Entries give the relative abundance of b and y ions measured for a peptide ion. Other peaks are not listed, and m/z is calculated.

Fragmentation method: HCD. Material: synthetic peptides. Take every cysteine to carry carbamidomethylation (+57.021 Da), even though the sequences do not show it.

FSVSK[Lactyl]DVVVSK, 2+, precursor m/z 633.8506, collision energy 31
147.113=100.0 = y1
234.145=46.3 = y2
235.108=64.7 = b2
311.166=2.9 = b5++
333.213=58.4 = y3
368.679=1.9 = b6++
418.213=2.7 = b7++
421.208=6.2 = b4
423.750=6.5 = y7++
432.282=20.4 = y4
467.266=36.4 = y8++
517.282=2.1 = b9++
531.350=6.6 = y5
560.316=4.8 = y10++
560.798=2.9 = b10++
646.377=53.5 = y6
736.351=4.7 = b6
846.493=12.4 = y7
933.525=67.7 = y8
934.488=6.3 = b8
1032.594=24.4 = y9
1119.626=23.8 = y10

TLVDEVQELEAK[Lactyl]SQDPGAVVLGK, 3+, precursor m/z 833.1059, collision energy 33
147.113=100.0 = y1
215.139=37.4 = b2
314.207=28.1 = b3
429.234=20.7 = b4
558.277=26.0 = b5
657.345=17.1 = b6
821.912=33.3 = b14++
1041.516=37.2 = b19++

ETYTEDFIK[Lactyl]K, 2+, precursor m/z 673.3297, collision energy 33
147.113=70.6 = y1
231.098=38.5 = b2
347.229=100.0 = y2
460.313=24.1 = y3
607.381=22.7 = y4
722.408=41.7 = y5
851.451=45.3 = y6
952.499=58.8 = y7
1115.562=31.7 = y8

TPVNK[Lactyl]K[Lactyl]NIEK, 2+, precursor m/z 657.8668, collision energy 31
147.113=36.6 = y1
199.108=44.2 = b2
276.155=29.1 = y2
298.176=30.7 = b3
389.239=14.2 = y3
406.729=5.0 = b6++
412.219=11.9 = b4
452.261=1.9 = y6++
463.751=5.1 = b7++
503.282=15.3 = y4
509.282=7.7 = y7++
520.293=5.1 = b8++
558.817=6.4 = y8++
607.343=100.0 = y9++
612.335=11.3 = b5
703.398=42.8 = y5
812.451=6.5 = b6
903.515=26.1 = y6
926.494=12.0 = b7
1017.557=97.2 = y7
1039.578=6.1 = b8
1116.626=29.1 = y8
1168.621=1.5 = b9
1213.679=5.7 = y9

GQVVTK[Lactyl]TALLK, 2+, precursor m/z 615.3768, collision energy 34
147.113=27.7 = y1
186.087=100.0 = b2
260.197=9.7 = y2
285.156=35.2 = b3
343.198=2.4 = b6++
373.281=6.9 = y3
384.224=2.4 = b4
444.318=8.6 = y4
485.272=10.4 = b5
545.366=11.0 = y5
745.482=12.9 = y6
786.436=45.2 = b7
846.529=62.1 = y7
857.473=60.7 = b8
945.598=48.8 = y8
1044.666=29.5 = y9

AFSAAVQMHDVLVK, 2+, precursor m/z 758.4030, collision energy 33
147.113=80.1 = y1
219.113=96.3 = b2
246.181=47.6 = y2
306.145=53.6 = b3
359.265=23.5 = y3
377.182=27.2 = b4
448.219=42.0 = b5
458.334=21.1 = y4
534.797=25.5 = y9++
547.287=14.5 = b6
570.316=23.1 = y10++
573.361=34.9 = y5
605.834=19.2 = y11++
649.350=26.1 = y12++
710.420=63.8 = y6
841.460=85.9 = y7
969.519=82.9 = y8
1058.472=33.1 = b10
1068.587=100.0 = y9
1139.624=76.7 = y10
1157.541=38.3 = b11
1210.661=31.7 = y11
1270.625=40.4 = b12
1297.693=64.5 = y12
1369.693=14.6 = b13

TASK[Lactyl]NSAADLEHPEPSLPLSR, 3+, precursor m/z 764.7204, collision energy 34
173.092=20.4 = b2
175.119=15.3 = y1
260.124=4.5 = b3
262.151=2.2 = y2
385.232=3.4 = y7++
402.198=7.8 = b8++
472.288=15.6 = y4
498.280=2.1 = y9++
566.809=12.3 = y10++
631.330=2.4 = y11++
687.872=8.2 = y12++
745.386=5.8 = y13++
769.457=41.2 = y7
780.904=9.8 = y14++
816.423=12.7 = y15++
859.939=17.9 = y16++
898.499=6.6 = y8
916.961=38.2 = y17++
995.552=100.0 = y9
1017.019=4.3 = y18++
1060.535=9.6 = y19++
1132.611=15.2 = y10
1261.654=7.1 = y11
1374.738=2.1 = y12
1489.765=4.1 = y13
1560.802=3.0 = y14

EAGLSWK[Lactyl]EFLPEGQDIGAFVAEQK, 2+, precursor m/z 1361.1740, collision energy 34
147.113=8.4 = y1
201.087=8.7 = b2
258.108=22.4 = b3
275.171=20.7 = y2
404.214=12.0 = y3
458.225=9.7 = b5
475.251=42.1 = y4
574.320=23.0 = y5
644.304=5.4 = b6
721.388=28.1 = y6
792.425=13.8 = y7
844.420=5.8 = b7
849.446=52.3 = y8
962.531=30.0 = y9
973.463=6.4 = b8
1077.557=14.2 = y10
1120.531=6.5 = b9
1232.623=5.5 = y21++
1262.638=21.1 = y12
1391.680=6.0 = y13
1488.733=100.0 = y14
1601.817=13.9 = y15
1748.885=4.6 = y16

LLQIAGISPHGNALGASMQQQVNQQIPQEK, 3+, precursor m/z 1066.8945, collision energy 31
147.113=6.1 = y1
227.175=18.1 = b2
276.155=11.0 = y2
355.234=34.1 = b3
404.214=1.2 = y3
468.318=3.9 = b4
492.759=1.3 = y8++
501.267=100.0 = y4
539.355=12.0 = b5
596.377=3.9 = b6
606.323=0.9 = y10++
614.351=4.2 = y5
670.352=1.5 = y11++
709.461=1.5 = b7
734.381=1.3 = y12++
742.409=2.2 = y6
796.493=2.6 = b8
843.417=0.7 = y14++
866.464=1.0 = b18++
870.468=4.0 = y7
930.493=3.8 = b19++
984.511=9.9 = y8
994.523=0.9 = b20++
1030.604=1.3 = b10
1058.552=9.6 = b21++
1083.579=1.4 = y9
1211.638=4.7 = y10
1229.137=1.1 = b24++
1245.611=0.9 = y23++
1272.706=5.3 = b13
1293.166=3.3 = b25++
1302.153=2.6 = y24++
1330.664=1.8 = y25++
1339.696=0.5 = y11
1349.708=0.5 = b26++
1366.183=3.0 = y26++
1385.790=2.4 = b14
1422.725=4.6 = y27++
1467.755=1.1 = y12
1513.849=4.5 = b16
1685.828=1.7 = y14
1813.886=0.7 = y16
1859.980=0.5 = b19

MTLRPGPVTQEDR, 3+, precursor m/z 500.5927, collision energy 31
175.119=70.7 = y1
210.098=1.7 = y3++
233.095=10.5 = b2
251.644=4.2 = b4++
290.146=22.3 = y2
324.651=2.4 = y5++
328.681=2.9 = b6++
346.180=0.9 = b3
374.185=2.0 = y6++
377.207=8.3 = b7++
419.188=23.0 = y3
422.712=7.2 = y7++
426.742=12.7 = b8++
477.265=6.2 = b9++
499.749=6.7 = y9++
547.247=21.8 = y4
577.799=6.5 = y10++
599.333=7.7 = b5
605.816=4.2 = b11++
634.341=65.1 = y11++
648.295=42.9 = y5
656.355=29.3 = b6
684.865=100.0 = y12++
747.363=16.1 = y6
953.524=2.8 = b9
998.490=9.3 = y9
1081.582=1.9 = b10